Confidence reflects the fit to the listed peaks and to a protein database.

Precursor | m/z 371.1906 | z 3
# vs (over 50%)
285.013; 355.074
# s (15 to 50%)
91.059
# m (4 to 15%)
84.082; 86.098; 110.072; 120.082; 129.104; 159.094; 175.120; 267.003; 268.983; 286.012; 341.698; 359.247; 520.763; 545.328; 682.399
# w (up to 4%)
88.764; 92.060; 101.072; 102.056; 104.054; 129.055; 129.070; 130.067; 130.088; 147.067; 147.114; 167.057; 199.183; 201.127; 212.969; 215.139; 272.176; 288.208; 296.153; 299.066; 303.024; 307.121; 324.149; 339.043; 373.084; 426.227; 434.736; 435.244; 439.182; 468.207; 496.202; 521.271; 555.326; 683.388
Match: AGDWHWALR
Probability: 0.99
Molecular formula: C52H70N16O12
Calculated monoisotopic mass: 1110.5359 Da
Explained intensity: 24%
Cleavages seen: 8 of 8
Residues the ladder does not order: none
Annotation:
| m/z | ion |
|---|---|
| 86.098 | imm. L/I |
| 101.072 | a(2) |
| 110.072 | imm. H |
| 129.070 | b(2) |
| 159.094 | imm. W |
| 175.120 | y(1) |
| 288.208 | y(2) |
| 341.698 | y(5)++ |
| 359.247 | y(3) |
| 426.227 | y(6)-NH3++ |
| 434.736 | y(6)++ |
| 439.182 | internal DWH |
| 496.202 | internal GDWH |
| 520.763 | y(8)++ |
| 545.328 | y(4) |
| 682.399 | y(5) |

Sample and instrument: Sampled organism(s): Homo sapiens. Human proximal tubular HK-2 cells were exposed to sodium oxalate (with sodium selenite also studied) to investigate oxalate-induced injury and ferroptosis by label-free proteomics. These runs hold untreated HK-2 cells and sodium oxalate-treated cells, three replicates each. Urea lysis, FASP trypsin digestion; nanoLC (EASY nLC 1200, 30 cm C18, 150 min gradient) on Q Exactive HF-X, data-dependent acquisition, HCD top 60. Sample details: strain: HK-2; material: cells. Protease: trypsin. Which fragmentation method? HCD.